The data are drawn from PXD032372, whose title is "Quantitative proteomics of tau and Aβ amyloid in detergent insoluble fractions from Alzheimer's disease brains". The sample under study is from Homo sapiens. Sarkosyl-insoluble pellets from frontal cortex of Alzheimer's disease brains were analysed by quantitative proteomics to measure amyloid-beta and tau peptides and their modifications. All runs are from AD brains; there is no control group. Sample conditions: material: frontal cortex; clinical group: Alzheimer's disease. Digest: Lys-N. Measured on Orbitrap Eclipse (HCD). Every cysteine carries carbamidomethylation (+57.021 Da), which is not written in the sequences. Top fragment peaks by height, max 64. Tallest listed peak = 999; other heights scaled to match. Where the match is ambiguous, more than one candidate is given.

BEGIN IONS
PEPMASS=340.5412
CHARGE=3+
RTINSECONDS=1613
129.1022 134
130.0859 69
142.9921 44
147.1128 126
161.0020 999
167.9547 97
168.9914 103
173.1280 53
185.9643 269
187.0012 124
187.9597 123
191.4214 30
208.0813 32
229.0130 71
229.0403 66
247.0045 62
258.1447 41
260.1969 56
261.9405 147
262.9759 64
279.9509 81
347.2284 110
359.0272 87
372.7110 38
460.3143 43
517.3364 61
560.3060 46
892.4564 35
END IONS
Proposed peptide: KVSSTGLSLK [confident]
Modified residues: none
Molecular formula: C44H82N12O15
Theoretical neutral mass: 1018.6023 Da
Mass error: -0.5 ppm
Bonds covered: 5 of 9
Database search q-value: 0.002
Taxon: Homo sapiens
Residues whose order the peaks leave open: K1-T5
Identified fragments: 129.1022 (y1-H2O); 130.0859 (y1-NH3); 147.1128 (y1); 260.1969 (y2); 347.2284 (y3); 460.3143 (y4); 517.3364 (y5); 560.3060 (b6)